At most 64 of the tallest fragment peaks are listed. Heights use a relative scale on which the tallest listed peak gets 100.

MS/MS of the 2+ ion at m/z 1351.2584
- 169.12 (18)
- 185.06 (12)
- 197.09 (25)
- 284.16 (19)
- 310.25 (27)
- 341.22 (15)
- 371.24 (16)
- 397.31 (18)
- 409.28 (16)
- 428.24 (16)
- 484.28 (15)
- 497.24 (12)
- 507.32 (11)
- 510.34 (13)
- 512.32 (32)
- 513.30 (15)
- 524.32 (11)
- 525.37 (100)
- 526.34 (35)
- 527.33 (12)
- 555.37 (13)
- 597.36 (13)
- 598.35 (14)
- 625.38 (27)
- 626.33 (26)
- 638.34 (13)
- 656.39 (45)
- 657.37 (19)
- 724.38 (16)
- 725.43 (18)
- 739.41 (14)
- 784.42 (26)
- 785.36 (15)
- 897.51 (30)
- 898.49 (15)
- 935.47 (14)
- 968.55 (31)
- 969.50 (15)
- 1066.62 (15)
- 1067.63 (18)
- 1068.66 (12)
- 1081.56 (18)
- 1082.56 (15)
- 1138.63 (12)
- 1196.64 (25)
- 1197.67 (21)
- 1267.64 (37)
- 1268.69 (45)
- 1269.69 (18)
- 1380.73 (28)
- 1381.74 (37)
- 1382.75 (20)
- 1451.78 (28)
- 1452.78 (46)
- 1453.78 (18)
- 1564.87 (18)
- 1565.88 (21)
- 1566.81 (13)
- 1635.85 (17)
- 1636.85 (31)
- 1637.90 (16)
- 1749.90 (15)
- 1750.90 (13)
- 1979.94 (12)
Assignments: 341.22: y2, 428.24: y3, 525.37: y4, 656.39: y5, 784.42: y6, 897.51: y7, 968.55: y8, 1081.56: y9, 1196.64: y10, 1267.64: y11, 1380.73: y12, 1451.78: y13, 1564.87: y14, 1635.85: y15, 512.32: b5, 625.38: b6, 724.38: b7, 1066.62: b10, 507.32: y4-18, 638.34: y5-18, 935.47: b9-18, 484.28: a5, 597.36: a6, 526.34: y4 isotope, 657.37: y5 isotope, 785.36: y6 isotope, 898.49: y7 isotope, 969.50: y8 isotope, 1082.56: y9 isotope, 1197.67: y10 isotope, 1565.88: y14 isotope
Match: DLSPVIVTQLALAIADLALQMPSWK(+8) - near certain
Calculated mass: 2700.5016 Da | Backbone bonds with an ion: 17 of 24 | Protein: Transportin-3 (TNPO3, Q9Y5L0) | Order not fixed by the main ion series: D1-V5, T8-L10, W24-K25

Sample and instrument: The sample under study is from Homo sapiens. Source instrument: Orbitrap Fusion. Expect fragment mass errors of up to 0.5 m/z.